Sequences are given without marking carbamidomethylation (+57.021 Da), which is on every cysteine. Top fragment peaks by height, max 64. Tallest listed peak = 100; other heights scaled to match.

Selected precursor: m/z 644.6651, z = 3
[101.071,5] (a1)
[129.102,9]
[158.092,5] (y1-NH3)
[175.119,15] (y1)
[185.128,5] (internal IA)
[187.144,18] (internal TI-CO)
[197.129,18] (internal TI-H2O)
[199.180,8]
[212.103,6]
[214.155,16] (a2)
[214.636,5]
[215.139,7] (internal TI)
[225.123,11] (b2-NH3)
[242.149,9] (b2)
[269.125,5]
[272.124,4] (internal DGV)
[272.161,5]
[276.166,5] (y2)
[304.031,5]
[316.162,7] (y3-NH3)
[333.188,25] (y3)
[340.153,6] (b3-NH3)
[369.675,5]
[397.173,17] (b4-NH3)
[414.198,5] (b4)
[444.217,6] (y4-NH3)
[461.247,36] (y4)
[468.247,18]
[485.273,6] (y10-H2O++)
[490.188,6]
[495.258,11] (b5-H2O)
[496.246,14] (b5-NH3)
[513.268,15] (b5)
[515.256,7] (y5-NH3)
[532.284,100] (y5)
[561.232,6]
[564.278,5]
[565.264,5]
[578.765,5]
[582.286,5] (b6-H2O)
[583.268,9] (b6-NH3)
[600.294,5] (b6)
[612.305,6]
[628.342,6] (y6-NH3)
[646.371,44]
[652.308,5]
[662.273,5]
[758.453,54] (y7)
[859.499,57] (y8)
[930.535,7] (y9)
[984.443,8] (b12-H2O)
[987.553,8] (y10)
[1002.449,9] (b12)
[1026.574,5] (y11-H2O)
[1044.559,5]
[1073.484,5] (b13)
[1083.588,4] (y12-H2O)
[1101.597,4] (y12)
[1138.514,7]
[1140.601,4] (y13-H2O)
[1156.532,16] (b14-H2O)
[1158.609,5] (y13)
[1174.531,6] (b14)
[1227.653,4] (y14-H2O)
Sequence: QLDGVSSSGGGGATIIAQGTR
Estimated probability: 0.99
PTMs: none
Elemental formula: C78H134N26O31
Monoisotopic mass: 1930.9708 Da
Error: +1.4 ppm
Cleavages seen: 15 of 20
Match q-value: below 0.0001
Protein: Polymer-forming cytoskeletal family protein (HCBAA847_1383, A0AAI8MN37)
Species: Helicobacter cinaedi
Observed mass: 1930.973 Da

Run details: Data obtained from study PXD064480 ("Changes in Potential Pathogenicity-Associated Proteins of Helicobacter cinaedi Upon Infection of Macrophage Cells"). Species sampled: Helicobacter cinaedi CCUG 18818 = ATCC BAA-847. Conditions of this sample: strain: ATCC BAA-847. The digestion used trypsin. What were the spectra measured on? Q Exactive HF.